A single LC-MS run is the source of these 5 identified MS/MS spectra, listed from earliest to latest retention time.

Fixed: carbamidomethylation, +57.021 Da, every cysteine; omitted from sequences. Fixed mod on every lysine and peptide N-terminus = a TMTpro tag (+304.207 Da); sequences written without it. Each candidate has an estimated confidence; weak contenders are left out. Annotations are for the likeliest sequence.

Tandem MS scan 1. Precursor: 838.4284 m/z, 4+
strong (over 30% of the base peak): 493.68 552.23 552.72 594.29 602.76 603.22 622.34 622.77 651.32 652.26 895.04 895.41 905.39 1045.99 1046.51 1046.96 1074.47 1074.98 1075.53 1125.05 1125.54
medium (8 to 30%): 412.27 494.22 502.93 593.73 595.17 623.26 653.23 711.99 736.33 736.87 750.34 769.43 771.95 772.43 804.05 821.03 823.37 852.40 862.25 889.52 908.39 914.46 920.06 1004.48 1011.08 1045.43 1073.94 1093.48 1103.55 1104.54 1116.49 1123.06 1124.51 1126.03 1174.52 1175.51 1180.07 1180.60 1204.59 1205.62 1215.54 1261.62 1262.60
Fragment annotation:
- 594.29: y5
- 651.32: y6 +G
- 750.34: y7 +V
- 1045.99: y22^2
- 1074.47: y23^2 +G
- 1125.05: y24^2 +T
- 1174.52: y25^2 +V
- 1004.48: b6
- 1103.55: b7 +V
- 1204.59: b8 +T
- 1261.62: b9 +G
- 1123.06: b19^2
- 1180.07: b21^2 +GG
- 823.37: b5-H2O
- 736.33: b4-H2O or b11^2
- 652.26: y6 M+1
- 1205.62: b8 M+1
- 1262.60: b9 M+1
Candidate peptides:
- SSFQSYVTGPIAQGSSTLQGGAATVGGSQFR | 90%

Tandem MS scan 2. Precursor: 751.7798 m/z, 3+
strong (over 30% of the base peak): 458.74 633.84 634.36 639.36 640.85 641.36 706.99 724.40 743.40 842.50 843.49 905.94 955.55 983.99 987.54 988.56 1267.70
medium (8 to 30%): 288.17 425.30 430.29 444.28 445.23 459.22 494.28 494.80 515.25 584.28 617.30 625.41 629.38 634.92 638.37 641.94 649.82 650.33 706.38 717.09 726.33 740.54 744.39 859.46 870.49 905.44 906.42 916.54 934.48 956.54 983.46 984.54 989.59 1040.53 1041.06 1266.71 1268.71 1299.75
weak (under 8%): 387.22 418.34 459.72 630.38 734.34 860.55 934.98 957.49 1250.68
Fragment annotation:
- 288.17: y2 +LR
- 387.22: y3 +V
- 444.28: y4 +G
- 515.25: y5 +A
- 629.38: y6 +N
- 743.40: y7 +N
- 842.50: y8 +V
- 955.55: y9 +L
- 1266.71: y12 +PTI
- 634.36: y12^2
- 418.34: b1 +I
- 617.30: b3 +AQ
- 859.46: b5 +EL
- 430.29: b5^2
- 916.54: b6 +G
- 458.74: b6^2
- 987.54: b7 +A
- 494.28: b7^2
- 650.33: b10^2 +PTI
- 706.38: b11^2 +L
- 870.49: b14^2 +VNN
- 905.94: b15^2 +A
- 934.48: b16^2 +G
- 983.99: b17^2 +V
- 726.33: y7-NH3
- 584.28: b9-H2O^2
- 640.85: b10-H2O^2
- 445.23: y4 M+1
- 630.38: y6 M+1
- 744.39: y7 M+1
- 843.49: y8 M+1
- 860.55: b5 M+1
- 956.54: y9 M+1
- 988.56: b7 M+1
Candidate peptides:
- IAQELGAPTILVNNAGVLR | 99%

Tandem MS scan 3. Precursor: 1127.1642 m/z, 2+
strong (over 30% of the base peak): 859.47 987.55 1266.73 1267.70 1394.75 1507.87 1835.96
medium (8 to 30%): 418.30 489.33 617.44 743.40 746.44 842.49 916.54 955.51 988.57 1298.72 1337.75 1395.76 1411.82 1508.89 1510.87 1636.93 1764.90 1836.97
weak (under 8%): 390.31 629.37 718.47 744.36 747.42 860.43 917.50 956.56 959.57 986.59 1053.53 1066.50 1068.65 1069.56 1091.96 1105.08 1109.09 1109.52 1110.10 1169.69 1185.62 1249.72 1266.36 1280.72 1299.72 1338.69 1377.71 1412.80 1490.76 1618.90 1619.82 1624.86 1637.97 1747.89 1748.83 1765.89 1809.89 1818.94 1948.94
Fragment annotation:
- 629.37: y6
- 743.40: y7 +N
- 955.51: y9 +LV
- 1068.65: y10 +I
- 1169.69: y11 +T
- 1266.73: y12 +P
- 1337.75: y13 +A
- 1394.75: y14 +G
- 1507.87: y15 +L
- 1636.93: y16 +E
- 1764.90: y17 +Q
- 1835.96: y18 +A
- 418.30: b1 +I
- 489.33: b2 +A
- 617.44: b3 +Q
- 746.44: b4 +E
- 859.47: b5 +L
- 916.54: b6 +G
- 987.55: b7 +A
- 1185.62: b9 +PT
- 1298.72: b10 +I
- 1411.82: b11 +L
- 1510.87: b12 +V
- 1624.86: b13 +N
- 1809.89: b15 +NA
- 1249.72: y12-NH3
- 1377.71: y14-NH3
- 1490.76: y15-NH3
- 1618.90: y16-H2O
- 1619.82: y16-NH3
- 1747.89: y17-NH3
- 1818.94: y18-NH3
- 1066.50: b8-H2O
- 1280.72: b10-H2O
- 1948.94: b17-NH3
- 390.31: a1
- 718.47: a4
- 959.57: a7
- 842.49: y8 or b5-NH3
- 744.36: y7 M+1
- 747.42: b4 M+1
- 860.43: b5 M+1
- 917.50: b6 M+1
- 956.56: y9 M+1
- 988.57: b7 M+1
- 1069.56: y10 M+1
- 1267.70: y12 M+1
- 1299.72: b10 M+1
- 1338.69: y13 M+1
- 1395.76: y14 M+1
- 1412.80: b11 M+1
- 1508.89: y15 M+1
- 1637.97: y16 M+1
- 1748.83: y17-NH3 M+1
- 1765.89: y17 M+1
- 1836.97: y18 M+1
Candidate peptides:
- IAQELGAPTILVNNAGVLR | 99%

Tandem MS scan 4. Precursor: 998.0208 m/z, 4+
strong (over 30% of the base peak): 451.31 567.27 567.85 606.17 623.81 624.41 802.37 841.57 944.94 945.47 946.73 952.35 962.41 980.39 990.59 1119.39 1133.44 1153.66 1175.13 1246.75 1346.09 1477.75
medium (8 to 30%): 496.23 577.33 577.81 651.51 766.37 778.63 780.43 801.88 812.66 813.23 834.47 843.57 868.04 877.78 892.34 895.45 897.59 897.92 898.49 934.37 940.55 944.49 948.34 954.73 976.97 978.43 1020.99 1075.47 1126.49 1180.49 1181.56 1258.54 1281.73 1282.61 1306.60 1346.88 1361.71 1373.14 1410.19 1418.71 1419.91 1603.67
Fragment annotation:
- 451.31: y1 +K
- 651.51: y3 +TV
- 780.43: y4 +E
- 990.59: y6 +PI
- 1153.66: y7 +Y
- 577.33: y7^2
- 1281.73: y9 +GA
- 1258.54: y22^2
- 948.34: b7
- 1133.44: b9 +NA
- 1246.75: b10 +I
- 944.94: b17^2
- 1418.71: b27^2
- 1419.91: y25-H2O^2
- 1282.61: y9 M+1
Candidate peptides:
- AEASDVANAILDGADAVM(ox)LSAESSVGAYPIETVK | 90%

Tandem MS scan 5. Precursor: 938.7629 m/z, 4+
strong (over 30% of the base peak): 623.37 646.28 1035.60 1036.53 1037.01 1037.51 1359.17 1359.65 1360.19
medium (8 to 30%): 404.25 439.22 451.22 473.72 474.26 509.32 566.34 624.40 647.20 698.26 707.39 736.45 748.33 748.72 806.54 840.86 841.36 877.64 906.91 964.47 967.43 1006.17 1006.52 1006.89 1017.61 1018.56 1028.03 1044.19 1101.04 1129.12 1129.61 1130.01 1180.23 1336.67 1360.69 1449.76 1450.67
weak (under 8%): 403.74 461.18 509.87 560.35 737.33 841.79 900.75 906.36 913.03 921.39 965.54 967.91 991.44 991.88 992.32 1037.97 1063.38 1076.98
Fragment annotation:
- 451.22: y1 +K
- 566.34: y2 +D
- 623.37: y3 +G
- 736.45: y4 +L
- 964.47: y6 +EV
- 1037.01: y18^2
- 1129.12: y20^2 +GQ
- 1359.65: y24^2
- 404.25: b1 +V
- 560.35: b3 +VG
- 707.39: b4 +F
- 806.54: b5 +V
- 403.74: b5^2
- 877.64: b6 +A
- 1035.60: b8 +SA
- 967.43: b17^2
- 1017.61: b8-H2O
- 624.40: y3 M+1
- 737.33: y4 M+1
- 965.54: y6 M+1
- 1018.56: b8-H2O M+1
Candidate peptides:
- VVGFVASAPDFTGQPGVINGASELLGEVLGDK | 90%

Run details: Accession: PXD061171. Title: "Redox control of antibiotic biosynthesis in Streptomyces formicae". Sample: Streptomyces formicae. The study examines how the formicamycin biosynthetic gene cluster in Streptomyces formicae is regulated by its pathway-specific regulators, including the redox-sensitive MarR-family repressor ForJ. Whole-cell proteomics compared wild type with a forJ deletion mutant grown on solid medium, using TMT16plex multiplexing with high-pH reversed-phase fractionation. Conditions of this sample: material: whole-cell biomass; medium: SFM agar; time: 5 days growth. The digest was prepared with trypsin. The spectra come from Orbitrap Eclipse, and fragmentation was by CID. Fragment masses are of low resolution, good to about 0.5 m/z.